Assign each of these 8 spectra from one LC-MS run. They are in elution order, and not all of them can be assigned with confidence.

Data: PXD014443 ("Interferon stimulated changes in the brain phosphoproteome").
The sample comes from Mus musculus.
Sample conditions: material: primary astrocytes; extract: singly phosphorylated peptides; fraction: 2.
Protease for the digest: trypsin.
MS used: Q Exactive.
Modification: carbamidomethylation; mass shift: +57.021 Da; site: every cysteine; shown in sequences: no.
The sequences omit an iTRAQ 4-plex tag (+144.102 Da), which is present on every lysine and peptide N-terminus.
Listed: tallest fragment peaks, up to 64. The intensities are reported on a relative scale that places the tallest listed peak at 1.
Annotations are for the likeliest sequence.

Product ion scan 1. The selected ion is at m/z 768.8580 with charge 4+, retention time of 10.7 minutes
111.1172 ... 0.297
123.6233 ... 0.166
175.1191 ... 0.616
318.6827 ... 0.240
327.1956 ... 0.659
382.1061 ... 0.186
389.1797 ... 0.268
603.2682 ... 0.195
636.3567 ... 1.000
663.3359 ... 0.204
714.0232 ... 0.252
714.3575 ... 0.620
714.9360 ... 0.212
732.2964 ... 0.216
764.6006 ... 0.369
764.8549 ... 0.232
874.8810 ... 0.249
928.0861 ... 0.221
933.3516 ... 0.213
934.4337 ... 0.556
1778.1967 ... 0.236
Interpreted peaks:
y1	175.12
y5(2+)	327.20
y16(2+)	934.43
y17(3+)	714.02
b2	389.18
b7	933.35
b13(2+)	874.88
y5-17	636.36
y5-17(2+)	318.68
precursor-17(4+)	764.60
y17(3+)+i	714.36
precursor-17(4+)+i	764.85
Possible identities:
* EDGNEEDKENQGDETQGQQPPQRR, 90%
PTMs: only the fixed ones; Source protein: Y-box-binding protein 1 (Ybx1, P62960); Stretches of unproven order: E1-D2, G3-D7, E9-D13, E14-Q19, P20-R23

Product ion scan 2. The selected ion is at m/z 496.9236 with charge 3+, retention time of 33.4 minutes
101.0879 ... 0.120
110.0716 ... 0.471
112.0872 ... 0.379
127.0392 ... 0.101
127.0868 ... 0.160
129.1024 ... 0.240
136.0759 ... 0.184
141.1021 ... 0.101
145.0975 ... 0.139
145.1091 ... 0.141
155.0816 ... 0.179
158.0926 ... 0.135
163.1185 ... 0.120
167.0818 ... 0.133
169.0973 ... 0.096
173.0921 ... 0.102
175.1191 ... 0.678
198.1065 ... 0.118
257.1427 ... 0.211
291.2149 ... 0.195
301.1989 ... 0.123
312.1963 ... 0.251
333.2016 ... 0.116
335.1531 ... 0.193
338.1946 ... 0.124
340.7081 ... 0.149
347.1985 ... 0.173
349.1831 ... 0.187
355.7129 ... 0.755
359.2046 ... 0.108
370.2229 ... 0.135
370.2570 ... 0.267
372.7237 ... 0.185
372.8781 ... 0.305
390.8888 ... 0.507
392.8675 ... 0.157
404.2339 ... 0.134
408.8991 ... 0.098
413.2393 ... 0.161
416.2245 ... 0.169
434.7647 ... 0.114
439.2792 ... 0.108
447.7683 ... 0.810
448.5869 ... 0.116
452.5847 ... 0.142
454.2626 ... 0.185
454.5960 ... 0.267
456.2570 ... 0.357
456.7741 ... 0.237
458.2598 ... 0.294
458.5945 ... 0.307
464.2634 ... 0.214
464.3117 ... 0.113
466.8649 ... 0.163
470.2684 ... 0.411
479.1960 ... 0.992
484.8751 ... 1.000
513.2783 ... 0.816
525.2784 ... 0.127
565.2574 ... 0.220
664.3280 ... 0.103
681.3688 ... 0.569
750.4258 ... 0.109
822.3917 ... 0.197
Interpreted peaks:
y1	175.12
y3	359.20
y4	416.22
y5	513.28
y5(2+)	257.14
y7	681.37
y1-17	158.09
b4-18(2+)	312.20
b5-98(2+)	355.71
precursor-98(3+)	464.26
imm(R-17)	112.09
intact tag	145.11
Possible identities:
* RRPSS[+79.9663]PAPGPSR, 75%
* RRPS[+79.9663]SPAPGPSR, 25%
The peaks do not settle the modification site.
Source protein: Histone H3-like centromeric protein A (Cenpa, O35216)

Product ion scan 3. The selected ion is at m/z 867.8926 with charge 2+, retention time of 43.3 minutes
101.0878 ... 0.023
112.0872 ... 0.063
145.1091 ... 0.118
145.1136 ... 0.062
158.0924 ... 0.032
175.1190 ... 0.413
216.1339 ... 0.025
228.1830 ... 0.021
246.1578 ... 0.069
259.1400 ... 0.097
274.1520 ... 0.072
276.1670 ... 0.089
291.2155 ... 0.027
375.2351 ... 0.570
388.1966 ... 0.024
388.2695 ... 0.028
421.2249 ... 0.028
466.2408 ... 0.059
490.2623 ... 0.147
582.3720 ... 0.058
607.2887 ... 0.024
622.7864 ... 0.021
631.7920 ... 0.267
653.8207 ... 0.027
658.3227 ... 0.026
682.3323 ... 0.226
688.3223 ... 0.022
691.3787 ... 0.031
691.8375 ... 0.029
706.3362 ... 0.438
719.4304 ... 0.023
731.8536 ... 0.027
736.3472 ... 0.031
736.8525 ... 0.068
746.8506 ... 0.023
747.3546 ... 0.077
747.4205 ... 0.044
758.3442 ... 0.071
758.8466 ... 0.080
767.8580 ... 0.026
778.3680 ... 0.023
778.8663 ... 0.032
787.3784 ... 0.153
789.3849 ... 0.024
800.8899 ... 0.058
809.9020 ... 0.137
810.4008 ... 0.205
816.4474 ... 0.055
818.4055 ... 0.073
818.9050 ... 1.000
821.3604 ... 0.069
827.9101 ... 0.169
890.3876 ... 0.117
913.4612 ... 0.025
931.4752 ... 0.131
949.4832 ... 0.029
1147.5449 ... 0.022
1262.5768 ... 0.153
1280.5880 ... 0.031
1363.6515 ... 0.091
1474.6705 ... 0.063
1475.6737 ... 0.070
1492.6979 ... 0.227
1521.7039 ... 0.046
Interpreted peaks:
y1	175.12
y2	276.17
y3	375.24
y4	490.26
y6	706.34
y7	821.36
b1	274.15
b3	388.20
b5	747.42
y1-17	158.09
y2-17	259.14
y6-18	688.32
y8-98	890.39
y11-98(2+)	653.82
y12-98	1363.65
y12-98(2+)	682.33
b6-98	816.45
b7-98	931.48
b7-98(2+)	466.24
b9-98	1147.54
b10-98	1262.58
b10-98(2+)	631.79
b12-98(2+)	731.85
a1	246.16
a5	719.43
precursor-98(2+)	818.91
imm(R-17)	112.09
intact tag	145.11
Possible identities:
* EGGSKS[+79.9663]DSEDVTR, 98%
PTMs: phosphorylation on S6; Source protein: Homeobox protein Meis1 (Meis1, Q60954); Stretches of unproven order: S4-K5, S8-E9

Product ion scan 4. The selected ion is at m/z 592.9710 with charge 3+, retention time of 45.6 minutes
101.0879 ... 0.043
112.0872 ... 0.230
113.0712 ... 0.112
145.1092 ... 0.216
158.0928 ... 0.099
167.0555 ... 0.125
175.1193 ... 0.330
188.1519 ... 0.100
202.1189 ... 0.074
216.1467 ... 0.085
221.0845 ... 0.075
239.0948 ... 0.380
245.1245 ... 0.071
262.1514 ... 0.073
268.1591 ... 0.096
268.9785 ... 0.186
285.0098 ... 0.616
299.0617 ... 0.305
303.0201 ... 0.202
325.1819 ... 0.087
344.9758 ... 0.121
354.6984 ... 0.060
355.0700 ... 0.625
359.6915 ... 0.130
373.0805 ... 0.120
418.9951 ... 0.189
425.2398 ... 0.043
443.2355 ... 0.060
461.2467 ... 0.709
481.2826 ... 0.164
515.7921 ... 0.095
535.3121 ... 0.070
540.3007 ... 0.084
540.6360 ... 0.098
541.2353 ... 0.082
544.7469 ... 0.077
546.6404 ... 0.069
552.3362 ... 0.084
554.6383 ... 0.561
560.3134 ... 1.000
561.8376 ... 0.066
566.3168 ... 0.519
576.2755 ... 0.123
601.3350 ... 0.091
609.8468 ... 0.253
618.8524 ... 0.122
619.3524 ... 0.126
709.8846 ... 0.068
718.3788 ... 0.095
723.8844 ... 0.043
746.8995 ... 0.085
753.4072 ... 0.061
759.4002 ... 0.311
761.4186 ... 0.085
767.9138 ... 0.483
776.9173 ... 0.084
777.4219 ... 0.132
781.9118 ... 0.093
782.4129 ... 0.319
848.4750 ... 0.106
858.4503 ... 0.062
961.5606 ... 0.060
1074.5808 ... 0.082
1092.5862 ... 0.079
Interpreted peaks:
y1	175.12
y2	262.15
y4	461.25
y5	576.28
y6	848.48
y7	961.56
y7(2+)	481.28
b1	216.15
b3	535.31
b3(2+)	268.16
b4(2+)	325.18
y1-17	158.09
y2-17	245.12
y4-18	443.24
y8-98(2+)	515.79
b5-98	718.38
b5-98(2+)	359.69
b7-98(2+)	552.34
b8-98(2+)	609.85
a1	188.15
precursor-98(3+)	560.31
imm(R-17)	112.09
intact tag	145.11
Possible identities:
* AYRNS[+79.9663]IKDAQSR, 99%
PTMs: phosphorylation on S5; Source protein: Protein Shroom3 (Shroom3, Q9QXN0); Stretches of unproven order: Y2-R3, A9-Q10

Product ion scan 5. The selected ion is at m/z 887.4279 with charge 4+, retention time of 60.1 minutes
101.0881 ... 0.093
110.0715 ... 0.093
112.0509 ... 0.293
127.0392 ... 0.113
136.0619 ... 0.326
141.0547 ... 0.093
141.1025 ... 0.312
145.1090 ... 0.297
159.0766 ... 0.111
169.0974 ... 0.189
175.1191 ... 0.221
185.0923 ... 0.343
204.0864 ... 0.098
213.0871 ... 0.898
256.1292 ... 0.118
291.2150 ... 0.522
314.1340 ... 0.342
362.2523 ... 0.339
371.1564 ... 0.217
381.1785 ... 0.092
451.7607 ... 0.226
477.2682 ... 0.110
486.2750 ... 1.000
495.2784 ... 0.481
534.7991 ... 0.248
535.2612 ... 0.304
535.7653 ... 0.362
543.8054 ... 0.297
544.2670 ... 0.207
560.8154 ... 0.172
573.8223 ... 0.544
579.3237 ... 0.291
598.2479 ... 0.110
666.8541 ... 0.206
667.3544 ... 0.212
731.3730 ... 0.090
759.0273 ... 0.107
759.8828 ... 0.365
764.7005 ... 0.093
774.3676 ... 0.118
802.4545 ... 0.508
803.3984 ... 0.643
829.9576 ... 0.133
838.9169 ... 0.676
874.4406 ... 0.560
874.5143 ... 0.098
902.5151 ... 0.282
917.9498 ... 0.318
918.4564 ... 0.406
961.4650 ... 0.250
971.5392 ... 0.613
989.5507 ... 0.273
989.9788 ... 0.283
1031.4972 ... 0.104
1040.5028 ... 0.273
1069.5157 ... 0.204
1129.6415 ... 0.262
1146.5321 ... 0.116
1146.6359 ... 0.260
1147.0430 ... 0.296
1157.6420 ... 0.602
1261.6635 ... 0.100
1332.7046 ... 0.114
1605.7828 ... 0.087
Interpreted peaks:
y1	291.22
y6	802.45
y9	1146.64
y9(2+)	573.82
y10	1261.66
y11	1332.70
y11(2+)	666.85
y12(2+)	731.37
y13(2+)	759.88
y14	1605.78
y14(2+)	803.40
y15(2+)	838.92
y16(2+)	874.44
y17(2+)	917.95
y18(2+)	961.47
y19(2+)	989.98
y20(2+)	1040.50
y22(2+)	1146.53
y22(3+)	764.70
b7(2+)	544.27
y20-18(2+)	1031.50
b6-98	902.52
b6-98(2+)	451.76
b7-98	989.55
b7-18	1069.52
b7-98(2+)	495.28
b7-18(2+)	535.26
b8-98(2+)	543.81
b9-98	1157.64
b9-98(2+)	579.32
int. PA-28	141.10
int. TG	159.08
int. PA	169.10
int. SP	185.09
int. PD	213.09
int. SPA	256.13
int. ESP	314.13
int. PDTG	371.16
int. PAPD	381.18
intact tag	145.11
b7-18(2+)+i	535.77
y11(2+)+i	667.35
y17(2+)+i	918.46
y22(2+)+i	1147.04
Possible identities:
* KLS[+79.9663]SSESPAPDTGSSAASGEADTSRPGTQQK, 40%
* KLSS[+79.9663]SESPAPDTGSSAASGEADTSRPGTQQK, 35%
* KLSSS[+79.9663]ESPAPDTGSSAASGEADTSRPGTQQK, 25%
The peaks do not settle the modification site.
Source protein: Kinesin-like protein KIF21A (Kif21a, Q9QXL2)

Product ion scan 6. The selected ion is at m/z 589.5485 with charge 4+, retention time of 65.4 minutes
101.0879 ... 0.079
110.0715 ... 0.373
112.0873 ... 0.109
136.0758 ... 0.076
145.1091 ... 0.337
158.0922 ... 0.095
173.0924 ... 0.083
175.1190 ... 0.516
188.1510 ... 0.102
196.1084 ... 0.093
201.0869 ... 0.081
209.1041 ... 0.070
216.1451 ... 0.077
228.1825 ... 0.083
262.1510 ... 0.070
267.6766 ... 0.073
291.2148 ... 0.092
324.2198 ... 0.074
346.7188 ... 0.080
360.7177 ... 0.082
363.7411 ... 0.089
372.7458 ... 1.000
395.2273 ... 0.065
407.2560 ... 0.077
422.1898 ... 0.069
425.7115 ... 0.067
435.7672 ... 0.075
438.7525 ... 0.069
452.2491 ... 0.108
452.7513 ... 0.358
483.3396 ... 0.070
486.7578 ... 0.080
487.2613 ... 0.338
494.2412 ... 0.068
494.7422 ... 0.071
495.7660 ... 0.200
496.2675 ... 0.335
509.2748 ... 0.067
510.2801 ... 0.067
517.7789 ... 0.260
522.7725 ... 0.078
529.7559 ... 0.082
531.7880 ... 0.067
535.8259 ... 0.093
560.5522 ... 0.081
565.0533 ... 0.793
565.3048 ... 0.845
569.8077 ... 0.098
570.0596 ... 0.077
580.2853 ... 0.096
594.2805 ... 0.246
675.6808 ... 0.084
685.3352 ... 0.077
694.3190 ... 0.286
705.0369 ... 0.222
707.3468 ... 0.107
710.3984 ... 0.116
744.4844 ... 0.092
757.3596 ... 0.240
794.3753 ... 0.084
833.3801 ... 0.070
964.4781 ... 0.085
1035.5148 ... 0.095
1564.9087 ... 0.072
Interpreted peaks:
y1	175.12
y2	262.15
y3(2+)	267.68
y4(2+)	324.22
y5	744.48
y5(2+)	372.75
b1	216.15
b5	694.32
b6(2+)	425.71
b7(2+)	494.24
b8(2+)	529.76
b9(2+)	594.28
y1-17	158.09
y5-18(2+)	363.74
y6-98(2+)	407.26
y7-98(2+)	435.77
y9-98(2+)	535.83
b11-18(2+)	685.34
b13-98(2+)	757.36
a1	188.15
precursor-98(4+)	565.05
int. AE-28	173.09
int. AE	201.09
int. HA	209.10
int. PLK	483.34
imm(H)	110.07
imm(R-17)	112.09
imm(Y)	136.08
intact tag	145.11
b7(2+)+i	494.74
precursor-98(4+)+i	565.30
Possible identities:
* AEYADRHAELSGS[+79.9663]PLKSR, 95%
PTMs: phosphorylation on S13; Source protein: Metastasis-associated protein MTA3 (Mta3, Q924K8); Stretches of unproven order: E2-D5, L10-S13

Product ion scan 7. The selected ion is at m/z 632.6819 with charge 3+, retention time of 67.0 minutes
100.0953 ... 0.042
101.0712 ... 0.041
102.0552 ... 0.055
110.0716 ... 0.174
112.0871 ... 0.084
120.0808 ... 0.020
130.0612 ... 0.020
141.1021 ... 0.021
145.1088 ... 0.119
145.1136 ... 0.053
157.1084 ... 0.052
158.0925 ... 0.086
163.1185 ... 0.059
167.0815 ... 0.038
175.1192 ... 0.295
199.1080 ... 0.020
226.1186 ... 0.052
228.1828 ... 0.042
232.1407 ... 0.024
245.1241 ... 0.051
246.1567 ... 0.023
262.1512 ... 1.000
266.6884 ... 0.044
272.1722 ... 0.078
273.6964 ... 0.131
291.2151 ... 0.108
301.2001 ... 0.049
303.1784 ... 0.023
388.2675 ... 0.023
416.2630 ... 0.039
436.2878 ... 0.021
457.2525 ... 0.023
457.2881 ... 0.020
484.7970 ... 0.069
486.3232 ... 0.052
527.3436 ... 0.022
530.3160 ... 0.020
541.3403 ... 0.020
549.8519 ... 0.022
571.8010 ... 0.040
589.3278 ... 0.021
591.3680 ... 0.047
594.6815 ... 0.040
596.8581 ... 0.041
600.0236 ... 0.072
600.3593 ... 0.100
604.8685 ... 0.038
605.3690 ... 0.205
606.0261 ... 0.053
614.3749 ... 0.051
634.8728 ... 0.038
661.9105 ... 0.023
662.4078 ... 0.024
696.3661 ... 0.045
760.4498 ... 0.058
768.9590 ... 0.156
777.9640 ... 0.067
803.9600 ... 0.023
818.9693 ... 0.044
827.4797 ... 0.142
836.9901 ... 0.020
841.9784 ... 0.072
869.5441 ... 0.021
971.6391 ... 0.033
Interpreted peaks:
y1	175.12
y2	262.15
y5	589.33
b1	246.16
b3	530.32
y1-18	157.11
y1-17	158.09
y2-17	245.12
y10-98(2+)	634.87
b6-98(2+)	484.80
b7-98(2+)	541.34
b8-98(2+)	605.37
b9-98(2+)	661.91
b11-98(2+)	768.96
precursor-98(3+)	600.02
imm(Q)	101.07
imm(R-17)	112.09
intact tag	145.11
precursor-98(3+)+i	600.36
b9-98(2+)+i	662.41
Possible identities:
* TQRPKS[+79.9663]LQLVDSR, 98%
PTMs: phosphorylation on S6; Source protein: Dedicator of cytokinesis protein 5 (Dock5, B2RY04); Stretches of unproven order: Q2-R3, P4-Q8, L9-D11

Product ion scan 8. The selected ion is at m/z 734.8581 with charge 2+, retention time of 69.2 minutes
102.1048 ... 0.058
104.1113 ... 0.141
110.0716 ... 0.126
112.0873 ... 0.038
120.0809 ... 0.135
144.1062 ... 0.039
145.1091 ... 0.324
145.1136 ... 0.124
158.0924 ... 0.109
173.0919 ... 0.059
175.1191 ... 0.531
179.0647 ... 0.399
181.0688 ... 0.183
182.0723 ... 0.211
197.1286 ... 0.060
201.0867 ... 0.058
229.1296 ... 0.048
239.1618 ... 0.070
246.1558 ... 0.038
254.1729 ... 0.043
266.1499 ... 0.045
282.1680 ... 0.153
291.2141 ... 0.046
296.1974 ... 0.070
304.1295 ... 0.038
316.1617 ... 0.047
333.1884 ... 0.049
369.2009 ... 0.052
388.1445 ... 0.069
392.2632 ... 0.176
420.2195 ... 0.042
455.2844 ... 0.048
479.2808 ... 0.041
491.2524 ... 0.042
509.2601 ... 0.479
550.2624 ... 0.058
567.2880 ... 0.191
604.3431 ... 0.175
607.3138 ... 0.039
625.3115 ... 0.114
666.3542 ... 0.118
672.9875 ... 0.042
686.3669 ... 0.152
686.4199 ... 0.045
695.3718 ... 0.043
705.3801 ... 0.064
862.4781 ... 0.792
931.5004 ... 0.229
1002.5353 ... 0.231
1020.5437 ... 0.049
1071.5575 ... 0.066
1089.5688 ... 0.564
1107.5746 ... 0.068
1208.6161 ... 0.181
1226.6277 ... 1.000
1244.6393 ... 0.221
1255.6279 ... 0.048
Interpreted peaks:
y1	175.12
y2	246.16
y3	333.19
y4	420.22
y5	567.29
y6	666.35
y8	862.48
b1	282.17
b2	369.20
y1-17	158.09
y2-17	229.13
y3-17	316.16
y5-17	550.26
y9-98	931.50
y10-98	1002.54
y11-98	1089.57
b4-98	509.26
b6-98	705.38
a1	254.17
int. PV	197.13
int. PVV	296.20
imm(H)	110.07
imm(R-17)	112.09
imm(F)	120.08
intact tag	145.11
Possible identities:
* HSAS[+79.9663]PVVFSSAR, 99%
PTMs: phosphorylation on S4; Source protein: Signal-induced proliferation-associated 1-like protein 1 (Sipa1l1, Q8C0T5); Stretches of unproven order: A3-S4, P5-V6